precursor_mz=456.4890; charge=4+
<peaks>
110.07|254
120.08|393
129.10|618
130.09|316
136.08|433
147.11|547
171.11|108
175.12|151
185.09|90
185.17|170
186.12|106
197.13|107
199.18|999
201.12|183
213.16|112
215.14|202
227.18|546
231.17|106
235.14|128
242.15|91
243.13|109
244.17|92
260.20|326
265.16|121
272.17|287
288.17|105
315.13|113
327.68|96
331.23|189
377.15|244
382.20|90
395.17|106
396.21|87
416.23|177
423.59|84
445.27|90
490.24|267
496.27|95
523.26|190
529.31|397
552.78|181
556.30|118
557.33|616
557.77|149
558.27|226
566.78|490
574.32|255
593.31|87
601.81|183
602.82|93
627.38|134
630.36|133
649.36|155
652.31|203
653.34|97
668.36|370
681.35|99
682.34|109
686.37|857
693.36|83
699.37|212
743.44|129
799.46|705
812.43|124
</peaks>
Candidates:
1. EQHLLGDRNSVENALK (fairly high, 90%)
Modified residues: none; Molecular formula: C76H127N25O27; Precursor mass error: -3.5 ppm; Intensity explained: 31%; Backbone bonds with an ion: 7 of 15; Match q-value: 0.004; Organism: Mus musculus; Observed mass: 1821.927 Da
Fragment matches:
<peaks>
110.07|254 [H immonium]
120.08|393 [n/a]
129.10|618 [y1-H2O]
130.09|316 [y1-NH3]
136.08|433 [n/a]
147.11|547 [y1]
171.11|108 [n/a]
175.12|151 [n/a]
185.09|90 [n/a]
185.17|170 [n/a]
186.12|106 [n/a]
197.13|107 [n/a]
199.18|999 [n/a]
201.12|183 [n/a]
213.16|112 [n/a]
215.14|202 [n/a]
227.18|546 [n/a]
231.17|106 [n/a]
235.14|128 [n/a]
242.15|91 [n/a]
243.13|109 [n/a]
244.17|92 [n/a]
260.20|326 [y2]
265.16|121 [n/a]
272.17|287 [n/a]
288.17|105 [n/a]
315.13|113 [int. ENA]
327.68|96 [n/a]
331.23|189 [y3]
377.15|244 [b3-H2O]
382.20|90 [n/a]
395.17|106 [b3]
396.21|87 [n/a]
416.23|177 [n/a]
423.59|84 [n/a]
445.27|90 [y4]
490.24|267 [b4-H2O]
496.27|95 [n/a]
523.26|190 [b9-H2O 2+]
529.31|397 [n/a]
552.78|181 [n/a]
556.30|118 [y5-H2O]
557.33|616 [n/a]
557.77|149 [n/a]
558.27|226 [n/a]
566.78|490 [b10-H2O 2+]
574.32|255 [y5]
593.31|87 [y11-NH3 2+]
601.81|183 [y11 2+]
602.82|93 [n/a]
627.38|134 [n/a]
630.36|133 [n/a]
649.36|155 [y12-H2O 2+]
652.31|203 [n/a]
653.34|97 [n/a]
668.36|370 [n/a]
681.35|99 [n/a]
682.34|109 [n/a]
686.37|857 [n/a]
693.36|83 [n/a]
699.37|212 [n/a]
743.44|129 [n/a]
799.46|705 [n/a]
812.43|124 [n/a]
</peaks>

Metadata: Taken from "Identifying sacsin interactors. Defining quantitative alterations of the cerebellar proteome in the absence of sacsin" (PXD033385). Species in the dataset: Homo sapiens and Mus musculus. The sample: strain: C57BL/6; material: cerebellum; genotype: Sacs knockout; extract: whole tissue lysate (8 M urea); method: Orbitrap Exploris 480. Digestion: trypsin. Fragmentation mode: HCD.